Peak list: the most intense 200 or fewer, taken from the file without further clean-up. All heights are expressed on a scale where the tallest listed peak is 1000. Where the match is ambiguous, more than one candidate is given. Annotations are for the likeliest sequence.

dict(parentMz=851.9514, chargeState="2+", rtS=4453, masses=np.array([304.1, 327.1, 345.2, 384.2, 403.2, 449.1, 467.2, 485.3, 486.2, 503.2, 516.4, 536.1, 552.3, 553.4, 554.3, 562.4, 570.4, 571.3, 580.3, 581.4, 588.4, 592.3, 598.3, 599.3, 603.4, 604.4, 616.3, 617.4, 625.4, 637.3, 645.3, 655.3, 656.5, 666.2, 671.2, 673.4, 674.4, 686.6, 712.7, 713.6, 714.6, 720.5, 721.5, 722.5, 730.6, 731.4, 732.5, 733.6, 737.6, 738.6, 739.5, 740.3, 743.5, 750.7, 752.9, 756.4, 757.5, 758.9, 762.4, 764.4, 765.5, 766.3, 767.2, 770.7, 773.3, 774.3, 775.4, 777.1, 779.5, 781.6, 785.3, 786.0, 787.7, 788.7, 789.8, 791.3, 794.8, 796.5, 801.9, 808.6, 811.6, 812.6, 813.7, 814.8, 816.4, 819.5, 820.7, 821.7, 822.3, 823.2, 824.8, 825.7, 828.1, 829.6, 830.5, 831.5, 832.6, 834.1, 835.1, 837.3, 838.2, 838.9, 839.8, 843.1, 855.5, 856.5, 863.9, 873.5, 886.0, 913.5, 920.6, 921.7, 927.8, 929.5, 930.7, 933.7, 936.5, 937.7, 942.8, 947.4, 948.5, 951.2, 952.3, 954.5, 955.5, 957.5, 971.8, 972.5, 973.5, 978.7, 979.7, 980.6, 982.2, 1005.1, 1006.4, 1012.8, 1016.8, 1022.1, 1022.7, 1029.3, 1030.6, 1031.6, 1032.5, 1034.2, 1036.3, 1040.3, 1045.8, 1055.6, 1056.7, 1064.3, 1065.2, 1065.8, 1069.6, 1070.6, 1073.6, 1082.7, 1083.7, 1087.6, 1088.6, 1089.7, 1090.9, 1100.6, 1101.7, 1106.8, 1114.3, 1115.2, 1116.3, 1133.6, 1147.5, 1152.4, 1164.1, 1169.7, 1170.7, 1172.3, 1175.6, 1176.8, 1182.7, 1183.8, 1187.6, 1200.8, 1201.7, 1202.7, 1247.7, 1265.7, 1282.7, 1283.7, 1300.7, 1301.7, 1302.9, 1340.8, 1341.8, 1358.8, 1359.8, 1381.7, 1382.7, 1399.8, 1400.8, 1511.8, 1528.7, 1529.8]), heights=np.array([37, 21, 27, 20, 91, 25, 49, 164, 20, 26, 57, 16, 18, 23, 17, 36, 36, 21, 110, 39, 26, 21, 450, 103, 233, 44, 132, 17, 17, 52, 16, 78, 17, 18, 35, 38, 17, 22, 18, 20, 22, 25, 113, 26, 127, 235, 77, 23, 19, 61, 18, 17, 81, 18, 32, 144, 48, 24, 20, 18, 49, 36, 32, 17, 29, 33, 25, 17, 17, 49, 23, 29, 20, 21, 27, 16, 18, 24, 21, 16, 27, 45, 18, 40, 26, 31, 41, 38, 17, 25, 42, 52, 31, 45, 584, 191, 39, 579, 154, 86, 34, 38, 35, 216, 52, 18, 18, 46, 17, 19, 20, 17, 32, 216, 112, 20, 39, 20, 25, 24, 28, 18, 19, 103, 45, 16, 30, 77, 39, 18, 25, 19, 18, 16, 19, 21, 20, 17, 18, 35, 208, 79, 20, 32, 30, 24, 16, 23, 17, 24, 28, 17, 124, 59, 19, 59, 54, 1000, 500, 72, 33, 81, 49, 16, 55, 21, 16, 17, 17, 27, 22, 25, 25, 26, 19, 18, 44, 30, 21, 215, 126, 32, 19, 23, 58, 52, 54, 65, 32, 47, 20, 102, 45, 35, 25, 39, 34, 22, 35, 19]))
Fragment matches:
- 304.1: y2
- 327.1: b4-H2O
- 345.2: b4
- 403.2: y3
- 485.3: b6-H2O
- 503.2: b6
- 516.4: y4
- 588.4: a7
- 598.3: b7-H2O
- 603.4: y5
- 604.4: y5 isotope
- 616.3: b7
- 617.4: b7 isotope
- 655.3: b8-H2O
- 656.5: b8-H2O isotope
- 673.4: b8
- 674.4: b8 isotope
- 721.5: y14-H2O 2+
- 730.6: y14 2+
- 731.4: y6
- 732.5: y6 isotope
- 756.4: b9-H2O
- 757.5: b9-H2O isotope
- 774.3: b9
- 830.5: y7
- 831.5: y7 isotope
- 843.1: p-H2O 2+
- 855.5: b10-H2O
- 856.5: b10-H2O isotope
- 873.5: b10
- 929.5: y8
- 930.7: y8 isotope
- 954.5: b11-H2O
- 972.5: b11
- 973.5: b11 isotope
- 1030.6: y9
- 1031.6: y9 isotope
- 1069.6: y10-H2O
- 1087.6: y10
- 1088.6: y10 isotope
- 1100.6: b12
- 1101.7: b12 isotope
- 1169.7: b13-H2O
- 1170.7: b13-NH3
- 1182.7: y11-H2O
- 1187.6: b13
- 1200.8: y11
- 1201.7: y11 isotope
- 1282.7: b14-H2O
- 1300.7: b14
- 1301.7: y12
- 1302.9: y12 isotope
- 1340.8: y13-H2O
- 1358.8: y13
- 1359.8: y13 isotope
- 1381.7: b15-H2O
- 1399.8: b15
- 1400.8: b15 isotope
- 1511.8: b16-NH3
- 1528.7: b16
- 1529.8: b16 isotope
Best candidate: N[+0.9840]GATGTIGTVVQSLVER, probability 98%
Elemental formula: C71H123N21O27
Monoisotopic mass: 1701.8897 Da
Error: -0.9 ppm
Matched intensity: 60%

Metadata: Experimental condition: run type: fraction series; organism: Methanosaeta and Candidatus Velamenicoccus archaeovorus (enrichment culture); material: cells; medium: methanogenic medium with limonene as carbon source; fraction: gel slice 02. The peptides result from digestion with trypsin. Acquisition: CID on LTQ Orbitrap Velos. Expect fragment mass errors of up to 0.5 m/z.